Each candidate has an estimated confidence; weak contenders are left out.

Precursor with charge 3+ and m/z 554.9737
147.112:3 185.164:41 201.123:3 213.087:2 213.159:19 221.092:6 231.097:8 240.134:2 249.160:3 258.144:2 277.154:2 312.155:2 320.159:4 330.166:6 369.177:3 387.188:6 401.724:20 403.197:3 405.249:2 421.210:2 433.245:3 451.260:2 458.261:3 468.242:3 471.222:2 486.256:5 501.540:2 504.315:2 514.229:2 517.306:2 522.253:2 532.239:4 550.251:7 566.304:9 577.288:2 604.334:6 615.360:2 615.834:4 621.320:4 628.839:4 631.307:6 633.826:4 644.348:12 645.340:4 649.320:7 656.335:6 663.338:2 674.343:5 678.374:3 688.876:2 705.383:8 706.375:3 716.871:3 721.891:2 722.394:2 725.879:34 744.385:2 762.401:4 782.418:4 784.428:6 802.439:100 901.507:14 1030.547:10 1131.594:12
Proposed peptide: VLYGVTEVPTSNAGKK [99%]
Modified residues: none
Molecular formula: C74H123N19O24
Precursor mass error: +0.3 ppm
Matched intensity: 80%
Bonds covered: 12 of 15
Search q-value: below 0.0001
Species: [Clostridium] asparagiforme
Observed mass: 1661.899 Da
Stretches of unproven order: N12-K15
Matched peaks: 147.112 [y1] | 185.164 [a2] | 201.123 [int. VT] | 213.087 [int. TE-H2O] | 213.159 [b2] | 221.092 [int. YG] | 231.097 [int. TE] | 240.134 [int. GVT-H2O] | 249.160 [int. LY-CO] | 258.144 [int. GVT] | 277.154 [int. LY] | 312.155 [int. VTE-H2O] | 320.159 [int. YGV] | 330.166 [int. VTE] | 387.188 [int. GVTE] | 401.724 [y8^2] | 405.249 [a4] | 421.210 [int. YGVT] | 433.245 [b4] | 451.260 [y9^2] | 471.222 [int. PTSNA] | 517.306 [y5] | 566.304 [y11^2] | 604.334 [y6] | 615.834 [y12^2] | 644.348 [y13^2] | 705.383 [y7] | 716.871 [y14-H2O^2] | 725.879 [y14^2] | 744.385 [b7-H2O] | 762.401 [b7] | 782.418 [y15^2] | 784.428 [y8-H2O] | 802.439 [y8] | 901.507 [y9] | 1030.547 [y10] | 1131.594 [y11]

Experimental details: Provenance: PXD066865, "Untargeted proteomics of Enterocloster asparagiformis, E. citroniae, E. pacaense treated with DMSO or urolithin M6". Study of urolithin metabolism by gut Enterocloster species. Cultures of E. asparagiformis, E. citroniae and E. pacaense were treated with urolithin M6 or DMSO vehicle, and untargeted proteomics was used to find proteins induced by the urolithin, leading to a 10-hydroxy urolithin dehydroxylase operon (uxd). Conditions of this sample: material: cell lysate; treatment: vehicle (DMSO); time: 4 h. The protease here was trypsin. Instrument of acquisition: Orbitrap Fusion.